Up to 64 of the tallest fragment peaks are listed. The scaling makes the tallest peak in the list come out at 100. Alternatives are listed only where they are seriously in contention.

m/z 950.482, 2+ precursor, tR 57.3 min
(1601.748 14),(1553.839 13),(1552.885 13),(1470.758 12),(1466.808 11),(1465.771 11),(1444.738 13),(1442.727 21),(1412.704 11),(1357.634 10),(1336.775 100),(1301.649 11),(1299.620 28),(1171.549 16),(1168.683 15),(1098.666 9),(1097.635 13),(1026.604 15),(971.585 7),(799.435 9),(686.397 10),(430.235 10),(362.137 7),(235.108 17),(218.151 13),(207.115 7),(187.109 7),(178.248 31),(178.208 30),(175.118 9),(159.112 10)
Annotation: 218.151 (y(2)), 430.235 (y(4)), 1171.549 (y(10)), 1299.620 (y(12)), 1412.704 (y(13)), 187.109 (b(2)), 1357.634 (b(13)), 159.112 (a(2))
Call: SVIGMIGALDSYQLPDAK with a sodium ion in place of a proton (+21.982 Da); the site is not settled
How sure: low, 40%
Observed mass: 1898.949 Da

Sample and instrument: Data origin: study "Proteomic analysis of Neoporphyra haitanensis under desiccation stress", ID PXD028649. Source species: Pyropia haitanensis. Sample details: material: thalli; treatment: desiccation to 5% relative water content. The proteins had been digested by trypsin. These are HCD spectra acquired on Orbitrap Fusion Lumos.